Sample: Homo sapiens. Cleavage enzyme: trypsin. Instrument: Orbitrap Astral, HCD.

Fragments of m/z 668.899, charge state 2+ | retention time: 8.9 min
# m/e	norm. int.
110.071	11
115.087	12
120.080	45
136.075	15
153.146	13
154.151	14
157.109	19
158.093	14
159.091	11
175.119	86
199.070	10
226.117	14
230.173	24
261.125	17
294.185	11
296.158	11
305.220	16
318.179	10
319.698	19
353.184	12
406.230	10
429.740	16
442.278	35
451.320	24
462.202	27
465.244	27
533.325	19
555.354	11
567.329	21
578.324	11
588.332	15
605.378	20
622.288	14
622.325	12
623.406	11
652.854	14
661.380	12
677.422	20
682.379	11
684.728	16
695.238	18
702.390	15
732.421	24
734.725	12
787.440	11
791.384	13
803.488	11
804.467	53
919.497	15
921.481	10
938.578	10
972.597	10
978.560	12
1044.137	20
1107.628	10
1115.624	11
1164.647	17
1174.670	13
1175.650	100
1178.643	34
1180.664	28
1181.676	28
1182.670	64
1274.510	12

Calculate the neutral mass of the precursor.
Subtract 1.00728 from the m/z and multiply the result by 2: 1335.783 Da.

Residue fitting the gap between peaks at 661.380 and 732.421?
Gap 71.041: alanine (A), residue mass 71.037.

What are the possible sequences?
(tmtpro)-IDQAFVLAR
Certainty: 99%

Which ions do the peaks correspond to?
Imm-F	120.080
y1-H2O	157.109
y1-NH3	158.093
y1	175.119
int(AFV)	318.179
b2	533.325
y5	605.378
b3	661.380
b4	732.421
y7-NH3	787.440
y7	804.467
y8	919.497
b6	978.560

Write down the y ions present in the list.
y1, y5, y7 and y8.

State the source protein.
Cysteine sulfinic acid decarboxylase (CSAD, Q9Y600), residues 381 to 389.